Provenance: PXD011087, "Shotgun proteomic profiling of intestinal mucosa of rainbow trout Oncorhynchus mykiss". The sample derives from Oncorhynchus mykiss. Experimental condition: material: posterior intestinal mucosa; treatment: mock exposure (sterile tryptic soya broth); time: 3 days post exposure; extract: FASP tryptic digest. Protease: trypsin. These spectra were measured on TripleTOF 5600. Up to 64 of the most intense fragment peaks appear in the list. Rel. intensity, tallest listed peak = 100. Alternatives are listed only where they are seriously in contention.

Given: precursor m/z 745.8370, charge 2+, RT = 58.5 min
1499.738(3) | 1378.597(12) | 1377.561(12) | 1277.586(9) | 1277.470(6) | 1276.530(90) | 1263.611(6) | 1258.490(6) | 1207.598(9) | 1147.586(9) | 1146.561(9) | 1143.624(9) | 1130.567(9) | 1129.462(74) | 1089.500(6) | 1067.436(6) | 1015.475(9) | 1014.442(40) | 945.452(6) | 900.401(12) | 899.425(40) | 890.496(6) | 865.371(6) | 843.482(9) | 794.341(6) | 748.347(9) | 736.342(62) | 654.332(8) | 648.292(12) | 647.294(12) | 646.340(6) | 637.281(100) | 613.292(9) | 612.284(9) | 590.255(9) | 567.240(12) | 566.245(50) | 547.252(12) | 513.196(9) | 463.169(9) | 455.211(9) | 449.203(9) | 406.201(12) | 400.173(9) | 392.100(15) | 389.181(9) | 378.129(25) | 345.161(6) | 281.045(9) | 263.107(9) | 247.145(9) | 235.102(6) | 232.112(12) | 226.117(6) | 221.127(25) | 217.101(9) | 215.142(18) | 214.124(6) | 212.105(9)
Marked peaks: y(4) 566.245; y(5) +A 637.281; y(6) +V 736.342; y(7) +Y 899.425; y(8) +D 1014.442; y(9) +D 1129.462; y(10) +F 1276.530; y(11) +T 1377.561; b(2) +IT 215.142; y(3)-NH3 389.181; b(9)-H2O 1067.436; internal FDD 378.129; internal DYVA 449.203
Shortlist:
* ITFDDYVAC(cam)C(cam)VK: near certain, 99%
Mods: carbamidomethylation on C9 and carbamidomethylation on C10
Calculated mass: 1489.6581 Da
Precursor error: +0.9 ppm
Backbone bonds with an ion: 8 of 11
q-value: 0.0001
Measured neutral mass: 1489.659 Da